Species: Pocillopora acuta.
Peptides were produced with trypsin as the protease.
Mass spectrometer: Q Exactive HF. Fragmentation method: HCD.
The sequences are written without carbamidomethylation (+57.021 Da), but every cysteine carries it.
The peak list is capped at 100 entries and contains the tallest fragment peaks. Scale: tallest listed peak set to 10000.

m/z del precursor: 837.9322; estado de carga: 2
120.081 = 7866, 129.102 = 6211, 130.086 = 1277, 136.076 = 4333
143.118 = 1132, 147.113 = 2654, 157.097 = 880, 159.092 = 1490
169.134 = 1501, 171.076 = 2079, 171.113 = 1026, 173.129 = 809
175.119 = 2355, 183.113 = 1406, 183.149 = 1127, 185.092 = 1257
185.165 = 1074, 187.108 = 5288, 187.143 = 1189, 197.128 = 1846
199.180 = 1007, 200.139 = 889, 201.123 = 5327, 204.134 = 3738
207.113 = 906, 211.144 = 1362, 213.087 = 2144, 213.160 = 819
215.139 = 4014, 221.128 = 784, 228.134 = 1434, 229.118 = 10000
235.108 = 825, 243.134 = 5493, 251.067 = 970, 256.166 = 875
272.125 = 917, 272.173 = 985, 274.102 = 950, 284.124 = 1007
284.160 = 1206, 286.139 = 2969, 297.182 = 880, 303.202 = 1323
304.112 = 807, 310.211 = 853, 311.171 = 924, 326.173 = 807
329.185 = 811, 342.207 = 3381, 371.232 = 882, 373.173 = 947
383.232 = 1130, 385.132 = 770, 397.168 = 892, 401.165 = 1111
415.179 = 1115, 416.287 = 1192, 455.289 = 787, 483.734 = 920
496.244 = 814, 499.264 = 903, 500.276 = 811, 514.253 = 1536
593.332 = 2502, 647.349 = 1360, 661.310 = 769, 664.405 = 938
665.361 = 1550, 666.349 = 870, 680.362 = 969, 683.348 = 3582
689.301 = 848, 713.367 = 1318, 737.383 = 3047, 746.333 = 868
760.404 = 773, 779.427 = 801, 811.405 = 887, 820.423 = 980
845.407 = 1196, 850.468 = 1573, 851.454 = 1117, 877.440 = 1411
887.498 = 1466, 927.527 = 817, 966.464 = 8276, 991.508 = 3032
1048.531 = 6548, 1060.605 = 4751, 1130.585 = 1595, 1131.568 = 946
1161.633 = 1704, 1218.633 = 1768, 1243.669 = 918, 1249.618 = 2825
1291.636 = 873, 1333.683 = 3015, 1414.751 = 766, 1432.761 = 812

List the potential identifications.
VEIDGLGPDDTFLVGK (almost certain)

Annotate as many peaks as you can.
147.11 [y1+], 204.13 [y2+], 303.20 [y3+], 416.29 [y4+], 664.41 [y6+], 779.43 [y7+], 991.51 [y9+], 1048.53 [y10+], 1218.63 [y12+], 229.12 [b2+], 342.21 [b3+], 514.25 [b5+], 129.10 [y1-H2O+], 130.09 [y1-NH3+], 187.11 [y2-NH3+], 877.44 [y8-NH3+], 496.24 [b5-H2O+], 666.35 [b7-H2O+], 201.12 [a2+], 228.13 [GLG internal], 286.14 [IDG internal], 415.18 [EIDG internal], 120.08 [immonium F]